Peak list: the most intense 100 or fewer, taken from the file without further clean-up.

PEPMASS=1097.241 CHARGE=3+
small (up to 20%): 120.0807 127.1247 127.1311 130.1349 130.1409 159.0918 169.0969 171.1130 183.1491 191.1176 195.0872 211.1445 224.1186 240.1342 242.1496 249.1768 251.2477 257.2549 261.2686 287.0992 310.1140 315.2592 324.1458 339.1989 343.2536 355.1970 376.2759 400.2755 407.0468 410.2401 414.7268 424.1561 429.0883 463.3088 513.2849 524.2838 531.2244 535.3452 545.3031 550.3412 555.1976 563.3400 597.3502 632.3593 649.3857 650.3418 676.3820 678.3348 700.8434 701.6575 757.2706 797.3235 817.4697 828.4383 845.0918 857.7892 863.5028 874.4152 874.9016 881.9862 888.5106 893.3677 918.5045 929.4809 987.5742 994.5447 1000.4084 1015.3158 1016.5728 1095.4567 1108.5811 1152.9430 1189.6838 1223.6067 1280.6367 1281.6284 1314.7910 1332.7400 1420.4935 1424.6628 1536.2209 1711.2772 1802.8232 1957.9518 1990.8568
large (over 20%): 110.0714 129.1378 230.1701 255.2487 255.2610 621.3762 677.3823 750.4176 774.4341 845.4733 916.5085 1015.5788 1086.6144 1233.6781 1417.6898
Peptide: [+229.1629]-IGYNPAAVAFVPISGWHGDNMLEASSK[+229.1629], very high
Theoretical neutral mass: 3288.7007 Da; Matched intensity: 75%; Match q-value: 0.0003; Neutral mass: 3288.701 Da
Assignments:
m/z 916.5085: b7
m/z 677.3823: b4
m/z 845.4733: b6
m/z 1086.6144: b9
m/z 230.1701: intact tag
m/z 129.1378: tag reporter
m/z 774.4341: b5
m/z 1015.5788: b8
m/z 1233.6781: b10
m/z 621.3762: y4
m/z 110.0714: imm. H
m/z 750.4176: y5
m/z 1417.6898: y11
m/z 1280.6367: y10
m/z 400.2755: b2
m/z 550.3412: y3
m/z 563.3400: b3
m/z 1332.7400: b11
m/z 343.2536: b1
m/z 535.3452: a3
m/z 127.1247: tag reporter
m/z 863.5028: y6
m/z 240.1342: int(PAA)
m/z 649.3857: a4
m/z 315.2592: a1
m/z 183.1491: int(PI-CO)
m/z 376.2759: y1
m/z 159.0918: imm. W
m/z 120.0807: imm. F
m/z 195.0872: int(HG)
m/z 424.1561: int(HGDN)
m/z 463.3088: y2
m/z 1108.5811: y8
m/z 211.1445: int(PI)
m/z 888.5106: a7
m/z 410.2401: int(PAAVA)
m/z 1957.9518: y16
m/z 127.1311: tag reporter
m/z 130.1349: tag reporter
m/z 994.5447: y7
m/z 1223.6067: y9
m/z 287.0992: int(GDN)
m/z 130.1409: tag reporter
m/z 700.8434: y11-NH3++
m/z 310.1140: int(HGD)
m/z 242.1496: int(AAV)
m/z 678.3348: int(PISGWH)
m/z 355.1970: int(PISG)
m/z 324.1458: int(WH)
m/z 828.4383: b6-NH3
m/z 171.1130: int(AV)
m/z 169.0969: int(PA)
m/z 874.4152: y14++

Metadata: Sampled organism(s): Cyprinodon variegatus. Sample details: run type: fraction series; material: liver; sex: male; TMT mix: 5 ethinyl estradiol 100 ng/L pools and 5 solvent control (DMSO) pools; time: 7 days exposure. Protease used: trypsin. Instrument of acquisition: LTQ Orbitrap Elite.